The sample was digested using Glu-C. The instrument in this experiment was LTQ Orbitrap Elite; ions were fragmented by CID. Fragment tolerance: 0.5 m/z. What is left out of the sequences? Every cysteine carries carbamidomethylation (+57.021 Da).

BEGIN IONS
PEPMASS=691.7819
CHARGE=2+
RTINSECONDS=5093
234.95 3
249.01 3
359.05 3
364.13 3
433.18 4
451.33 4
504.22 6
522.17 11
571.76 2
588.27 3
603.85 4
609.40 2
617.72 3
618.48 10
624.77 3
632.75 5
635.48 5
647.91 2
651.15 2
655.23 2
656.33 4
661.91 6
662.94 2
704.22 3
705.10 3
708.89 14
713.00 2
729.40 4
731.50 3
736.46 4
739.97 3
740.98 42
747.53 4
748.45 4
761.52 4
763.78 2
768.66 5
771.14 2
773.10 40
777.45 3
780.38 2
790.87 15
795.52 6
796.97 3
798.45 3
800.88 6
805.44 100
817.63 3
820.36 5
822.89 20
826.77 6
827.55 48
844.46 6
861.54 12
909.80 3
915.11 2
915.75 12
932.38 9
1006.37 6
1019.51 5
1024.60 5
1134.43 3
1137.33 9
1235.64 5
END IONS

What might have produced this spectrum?
1. NLMDNCIASDTE (prob. 99%)

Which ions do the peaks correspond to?
364.13 = y3; 451.33 = y4; 522.17 = y5; 588.27 = b5; 635.48 = y6; 731.50 = b6-NH3; 777.45 = y7-H2O; 795.52 = y7; 844.46 = b7-NH3; 861.54 = b7; 915.75 = b8-NH3; 932.38 = b8; 1019.51 = b9; 1024.60 = y9; 1235.64 = b11

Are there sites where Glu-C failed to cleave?
Missed cleavages: none.

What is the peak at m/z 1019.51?
The peak at m/z 1019.51 is assigned to b9, which represents the first 9 residues (NLMDNCIAS), charge 1+.

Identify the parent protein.
Protein phosphatase 2C homolog 3 (ptc3, Q09173), residues 261 to 272.

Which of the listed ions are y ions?
y3, y4, y5, y6, y7 and y9.